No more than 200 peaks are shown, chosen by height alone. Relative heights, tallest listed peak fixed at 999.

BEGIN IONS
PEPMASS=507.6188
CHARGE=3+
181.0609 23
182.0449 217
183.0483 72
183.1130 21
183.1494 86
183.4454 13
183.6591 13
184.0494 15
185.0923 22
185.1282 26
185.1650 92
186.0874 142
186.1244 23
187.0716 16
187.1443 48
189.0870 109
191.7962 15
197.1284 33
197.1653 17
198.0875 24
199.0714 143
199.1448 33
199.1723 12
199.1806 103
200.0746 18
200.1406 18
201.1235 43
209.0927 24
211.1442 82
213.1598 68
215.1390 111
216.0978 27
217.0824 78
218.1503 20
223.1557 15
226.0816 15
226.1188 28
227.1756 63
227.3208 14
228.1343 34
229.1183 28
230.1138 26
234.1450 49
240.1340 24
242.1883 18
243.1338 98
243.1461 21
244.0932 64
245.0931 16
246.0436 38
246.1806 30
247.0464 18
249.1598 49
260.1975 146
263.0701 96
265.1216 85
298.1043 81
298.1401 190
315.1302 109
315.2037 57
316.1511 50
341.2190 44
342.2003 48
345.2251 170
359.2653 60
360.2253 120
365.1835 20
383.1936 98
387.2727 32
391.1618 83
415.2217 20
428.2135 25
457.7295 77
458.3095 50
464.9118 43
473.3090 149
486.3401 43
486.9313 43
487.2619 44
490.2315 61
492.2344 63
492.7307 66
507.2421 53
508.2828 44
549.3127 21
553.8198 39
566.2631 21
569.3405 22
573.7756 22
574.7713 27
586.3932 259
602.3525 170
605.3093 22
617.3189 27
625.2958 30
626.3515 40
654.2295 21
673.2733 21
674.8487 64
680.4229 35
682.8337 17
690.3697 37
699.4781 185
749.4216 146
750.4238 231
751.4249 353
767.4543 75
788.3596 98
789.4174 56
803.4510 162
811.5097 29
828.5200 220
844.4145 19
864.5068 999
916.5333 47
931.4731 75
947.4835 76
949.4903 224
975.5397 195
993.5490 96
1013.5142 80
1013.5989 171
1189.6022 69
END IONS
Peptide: DTVVLEPSGHVVLR (near certain, 99%)
Mods: none
Chemical formula: C67H113N19O21
Calculated monoisotopic mass: 1519.8358 Da
Intensity explained: 26%
Protein: Iron transport multicopper oxidase FET5 (FET5, P43561)
Protein positions: 471-484
Precursor neutral mass: 1519.835 Da
Explained peaks:
ion	m/z
a2	189.0870
b2-18	199.0714
b2	217.0824
b3-18	298.1401
b3	316.1511
int(VLE)	342.2003
y3	387.2727
b4	415.2217
y4	486.3401
y10(2+)	553.8198
y6	680.4229
y7-17	750.4238
y7	767.4543
y8	864.5068
y9-18	975.5397
y9	993.5490

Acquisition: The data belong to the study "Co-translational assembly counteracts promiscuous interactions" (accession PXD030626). Species of origin: Saccharomyces cerevisiae. Sample conditions: material: affinity pull-down eluate. For digestion, trypsin was used. The instrument used was Orbitrap Fusion Lumos. Peaks come from MaxQuant's processed lists, in which most multiply charged fragments are given as 1+.